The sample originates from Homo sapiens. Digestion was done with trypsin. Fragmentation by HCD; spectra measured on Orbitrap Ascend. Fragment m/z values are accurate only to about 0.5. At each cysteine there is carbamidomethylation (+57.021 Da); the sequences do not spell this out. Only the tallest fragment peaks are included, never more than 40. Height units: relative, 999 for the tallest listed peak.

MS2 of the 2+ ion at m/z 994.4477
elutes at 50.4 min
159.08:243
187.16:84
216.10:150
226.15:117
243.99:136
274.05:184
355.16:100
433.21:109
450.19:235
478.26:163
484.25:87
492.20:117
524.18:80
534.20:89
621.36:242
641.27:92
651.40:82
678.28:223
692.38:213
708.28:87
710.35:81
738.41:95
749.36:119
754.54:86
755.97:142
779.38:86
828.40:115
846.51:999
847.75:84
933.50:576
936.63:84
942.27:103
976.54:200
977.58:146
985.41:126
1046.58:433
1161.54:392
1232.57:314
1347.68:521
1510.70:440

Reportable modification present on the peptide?
Yes, this peptide carries a heavy SILAC label on K18.

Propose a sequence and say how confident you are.
FSGWYDADLSPAGHEEAK(+8)
Probability correct: 0.99

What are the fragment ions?
* 846.51 = y8
* 933.50 = y9
* 1347.68 = y13
* 1510.70 = y14
* 1046.58 = y10
* 1161.54 = y11
* 1232.57 = y12
* 159.08 = Imm-W
* 621.36 = y5
* 450.19 = a4
* 678.28 = y6
* 274.05 = b3-H2O
* 478.26 = b4
* 755.97 = y14++
* 985.41 = p-H2O++
* 749.36 = y7
* 226.15 = y2
* 828.40 = y8-H2O
* 942.27 = b8
* 355.16 = y3
* 738.41 = b6-H2O
* 641.27 = b5
* 484.25 = y4

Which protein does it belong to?
Phosphoglycerate mutase 1 (PGAM1, P18669), residues 22 to 39.